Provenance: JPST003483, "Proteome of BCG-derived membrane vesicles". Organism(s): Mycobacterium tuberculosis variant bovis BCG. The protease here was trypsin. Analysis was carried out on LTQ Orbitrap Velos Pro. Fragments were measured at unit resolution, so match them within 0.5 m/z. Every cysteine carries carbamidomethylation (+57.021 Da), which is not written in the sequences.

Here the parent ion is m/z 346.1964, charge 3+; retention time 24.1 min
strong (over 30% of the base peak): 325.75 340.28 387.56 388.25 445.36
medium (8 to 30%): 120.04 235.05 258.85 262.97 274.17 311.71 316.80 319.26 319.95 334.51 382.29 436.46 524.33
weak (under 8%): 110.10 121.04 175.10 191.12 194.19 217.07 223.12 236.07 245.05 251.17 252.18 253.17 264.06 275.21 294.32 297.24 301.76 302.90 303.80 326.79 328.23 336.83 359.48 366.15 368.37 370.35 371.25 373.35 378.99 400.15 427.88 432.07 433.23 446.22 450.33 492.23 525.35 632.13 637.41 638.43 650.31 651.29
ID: FDHLHLVR (almost certain)
Modifications: none | Elemental formula: C48H73N15O11 | Calculated mass: 1035.5614 Da | Precursor mass error: +5.8 ppm | Intensity explained: 74% | Bonds covered: 7 of 7 | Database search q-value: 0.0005 | Neutral mass: 1035.567 Da | Order not fixed by the main ion series: none
Labelled peaks:
m/z 175.10: y1
m/z 274.17: y2
m/z 194.19: y3++
m/z 524.33: y4
m/z 637.41: y5
m/z 319.26: y5++
m/z 387.56: y6++
m/z 258.85: y6+++
m/z 445.36: y7++
m/z 400.15: b3
m/z 650.31: b5
m/z 325.75: b5++
m/z 382.29: b6++
m/z 436.46: y7-H2O++
m/z 316.80: b5-H2O++
m/z 235.05: a2
m/z 262.97: y4++ or b2
m/z 340.28: precursor-H2O+++
m/z 110.10: immonium H
m/z 120.04: immonium F
m/z 525.35: y4 13C
m/z 638.43: y5 13C
m/z 651.29: b5 13C